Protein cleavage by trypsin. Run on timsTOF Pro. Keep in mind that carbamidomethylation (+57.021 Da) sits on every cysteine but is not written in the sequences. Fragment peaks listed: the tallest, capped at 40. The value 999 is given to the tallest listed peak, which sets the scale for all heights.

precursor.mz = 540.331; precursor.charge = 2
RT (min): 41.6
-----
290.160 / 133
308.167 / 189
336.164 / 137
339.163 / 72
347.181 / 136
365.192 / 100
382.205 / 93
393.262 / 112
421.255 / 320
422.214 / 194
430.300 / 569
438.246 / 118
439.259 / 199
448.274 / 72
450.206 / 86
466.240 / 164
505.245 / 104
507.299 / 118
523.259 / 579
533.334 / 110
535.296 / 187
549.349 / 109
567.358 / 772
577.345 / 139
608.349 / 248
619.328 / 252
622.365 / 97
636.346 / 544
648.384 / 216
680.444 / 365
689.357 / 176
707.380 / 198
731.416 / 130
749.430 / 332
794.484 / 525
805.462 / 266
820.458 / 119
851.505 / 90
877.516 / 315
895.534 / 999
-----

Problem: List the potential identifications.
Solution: ALTNLHGLLK 0.99

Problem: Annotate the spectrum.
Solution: int LHG 308.167 | int NLH 365.192 | b4-H2O 382.205 | int LHGL 421.255 | int NLHG 422.214 | y4 430.300 | y8-H2O(2+) 439.259 | y8(2+) 448.274 | int TNLH 466.240 | y5 567.358 | y6 680.444 | b7 707.380 | y7 794.484 | b8 820.458 | y8-H2O 877.516 | y8 895.534

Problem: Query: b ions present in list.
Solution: b7 and b8.